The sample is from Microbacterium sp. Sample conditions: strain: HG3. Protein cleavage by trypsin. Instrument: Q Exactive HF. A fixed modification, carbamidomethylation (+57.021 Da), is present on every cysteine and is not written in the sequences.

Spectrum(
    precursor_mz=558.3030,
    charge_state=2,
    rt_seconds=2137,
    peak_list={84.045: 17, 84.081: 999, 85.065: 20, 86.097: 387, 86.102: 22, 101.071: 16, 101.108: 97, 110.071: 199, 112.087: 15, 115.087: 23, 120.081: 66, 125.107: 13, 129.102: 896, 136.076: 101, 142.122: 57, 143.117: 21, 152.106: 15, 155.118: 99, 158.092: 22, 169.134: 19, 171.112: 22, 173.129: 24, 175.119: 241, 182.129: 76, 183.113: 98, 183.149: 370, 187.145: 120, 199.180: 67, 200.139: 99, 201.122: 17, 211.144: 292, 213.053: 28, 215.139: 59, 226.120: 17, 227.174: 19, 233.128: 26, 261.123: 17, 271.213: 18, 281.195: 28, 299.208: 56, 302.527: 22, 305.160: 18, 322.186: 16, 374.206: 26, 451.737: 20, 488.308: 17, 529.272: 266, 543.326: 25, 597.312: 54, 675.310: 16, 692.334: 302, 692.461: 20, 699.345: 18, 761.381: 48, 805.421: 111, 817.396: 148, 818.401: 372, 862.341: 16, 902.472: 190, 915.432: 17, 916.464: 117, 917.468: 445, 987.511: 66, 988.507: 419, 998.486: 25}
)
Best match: KAVGYFQFR, probability 99%
Theoretical neutral mass: 1114.5924 Da | Mass error: -0.8 ppm | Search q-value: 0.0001 | Precursor neutral mass: 1114.591 Da | Residues whose order the peaks leave open: G4-Y5, F6-Q7
Interpreted peaks: imm Q-NH3 (84.045), imm K-NH3 (84.081), imm Q (101.071), a1 (101.108), imm R-NH3 (112.087), imm F (120.081), imm Y (136.076), y1-NH3 (158.092), y1 (175.119), b2-H2O (182.129), b2-NH3 (183.113), b2 (200.139), a3 (271.213), b3-H2O (281.195), b3 (299.208), y2-NH3 (305.160), y2 (322.186), y4 (597.312), y6 (817.396), y7 (916.464), y8 (987.511)
Probably co-isolated: LTPLYPQER (2+, m/z 558.81): b2 (215.139), y4 (529.272), y5 (692.334), y6 (805.421), y7 (902.472)